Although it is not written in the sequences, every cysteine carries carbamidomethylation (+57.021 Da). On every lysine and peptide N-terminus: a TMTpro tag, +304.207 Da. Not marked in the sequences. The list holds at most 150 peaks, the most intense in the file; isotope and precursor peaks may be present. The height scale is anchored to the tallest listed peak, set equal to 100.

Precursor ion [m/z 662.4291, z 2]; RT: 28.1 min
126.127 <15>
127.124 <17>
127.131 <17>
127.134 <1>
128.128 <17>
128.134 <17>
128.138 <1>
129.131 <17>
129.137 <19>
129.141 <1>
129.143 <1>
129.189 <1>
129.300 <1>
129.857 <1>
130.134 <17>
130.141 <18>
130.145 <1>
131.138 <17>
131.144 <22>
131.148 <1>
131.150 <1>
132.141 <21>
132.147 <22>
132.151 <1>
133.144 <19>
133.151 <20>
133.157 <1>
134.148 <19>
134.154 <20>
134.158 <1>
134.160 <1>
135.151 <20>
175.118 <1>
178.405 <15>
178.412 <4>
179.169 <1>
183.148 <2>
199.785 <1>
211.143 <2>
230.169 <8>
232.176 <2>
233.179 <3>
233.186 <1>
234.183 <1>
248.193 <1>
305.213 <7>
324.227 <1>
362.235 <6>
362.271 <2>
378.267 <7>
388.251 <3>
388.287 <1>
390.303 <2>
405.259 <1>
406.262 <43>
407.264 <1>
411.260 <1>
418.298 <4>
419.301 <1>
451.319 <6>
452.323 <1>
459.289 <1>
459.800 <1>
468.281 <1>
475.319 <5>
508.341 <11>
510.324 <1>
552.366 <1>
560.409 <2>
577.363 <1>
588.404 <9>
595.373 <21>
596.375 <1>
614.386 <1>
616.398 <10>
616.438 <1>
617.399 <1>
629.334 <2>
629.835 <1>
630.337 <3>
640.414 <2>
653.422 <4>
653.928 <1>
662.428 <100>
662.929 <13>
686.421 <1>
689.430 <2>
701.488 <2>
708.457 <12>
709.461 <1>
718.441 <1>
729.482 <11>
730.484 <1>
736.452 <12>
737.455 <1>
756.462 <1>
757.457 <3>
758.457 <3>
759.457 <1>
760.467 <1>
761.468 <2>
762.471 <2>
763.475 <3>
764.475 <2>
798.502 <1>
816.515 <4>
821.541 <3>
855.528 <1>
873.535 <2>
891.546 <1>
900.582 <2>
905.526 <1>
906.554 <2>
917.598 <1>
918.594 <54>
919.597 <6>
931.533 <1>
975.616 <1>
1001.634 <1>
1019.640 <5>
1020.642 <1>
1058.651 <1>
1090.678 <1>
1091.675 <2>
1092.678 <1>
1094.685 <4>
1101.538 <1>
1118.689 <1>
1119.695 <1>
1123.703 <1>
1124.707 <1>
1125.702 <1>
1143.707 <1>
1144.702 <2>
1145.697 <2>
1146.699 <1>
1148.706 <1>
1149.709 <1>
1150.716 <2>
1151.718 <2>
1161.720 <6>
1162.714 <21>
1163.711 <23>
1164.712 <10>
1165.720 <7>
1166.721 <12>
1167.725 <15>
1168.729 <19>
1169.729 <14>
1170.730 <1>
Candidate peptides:
1. TPLLSGK (firm, 99%)
Modified residues: only the fixed ones
Molecular formula: C48[13C]14H108N10[15N]4O16
Calculated monoisotopic mass: 1322.8419 Da
Intensity explained: 72%
Cleavages seen: 6 of 6
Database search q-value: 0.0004
Organism: Homo sapiens
Marked peaks: reporter ion = 126.127; reporter ion = 127.124; reporter ion = 127.131; reporter ion = 127.134; reporter ion = 128.128; reporter ion = 128.134; reporter ion = 128.138; reporter ion = 129.131; reporter ion = 129.137; reporter ion = 129.141; reporter ion = 129.143; reporter ion = 130.134; reporter ion = 130.141; reporter ion = 130.145; reporter ion = 131.138; reporter ion = 131.144; reporter ion = 131.148; reporter ion = 131.150; reporter ion = 132.141; reporter ion = 132.147; reporter ion = 132.151; reporter ion = 133.144; reporter ion = 133.151; reporter ion = 133.157; reporter ion = 134.148; reporter ion = 134.154; reporter ion = 134.158; reporter ion = 134.160; reporter ion = 135.151; int. PL-CO = 183.148; int. PL = 211.143; intact tag = 305.213; int. PLL = 324.227; a1+ = 378.267; b1+ = 406.262; b1+ iso1 = 407.264; int. PLLS = 411.260; y1+ = 451.319; y1+ iso1 = 452.323; y6++ = 459.800; int. PLLSG = 468.281; a2+ = 475.319; y2+ = 508.341; y3-H2O+ = 577.363; a3+ = 588.404; y3+ = 595.373; y3+ iso1 = 596.375; b3+ = 616.398; b3+ iso1 = 617.399; precursor-H2O++ = 653.422; precursor-H2O++ iso1 = 653.928; precursor++ = 662.428; precursor++ iso1 = 662.929; a4+ = 701.488; y4+ = 708.457; y4+ iso1 = 709.461; b4+ = 729.482; b4+ iso1 = 730.484; b5-H2O+ = 798.502; b5+ = 816.515; y5+ = 821.541; b6-H2O+ = 855.528; b6+ = 873.535; y6-H2O+ = 900.582; y6+ = 918.594; y6+ iso1 = 919.597

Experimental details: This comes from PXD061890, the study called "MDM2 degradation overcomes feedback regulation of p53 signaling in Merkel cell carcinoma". Source species: Homo sapiens. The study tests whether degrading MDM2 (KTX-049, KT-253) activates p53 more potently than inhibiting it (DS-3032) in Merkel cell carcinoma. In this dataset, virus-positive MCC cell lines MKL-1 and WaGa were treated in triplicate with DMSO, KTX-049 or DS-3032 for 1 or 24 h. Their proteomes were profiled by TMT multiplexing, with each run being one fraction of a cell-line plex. Digestion of the proteins employed trypsin. MS instrument: Orbitrap Fusion Lumos | fragmentation: HCD.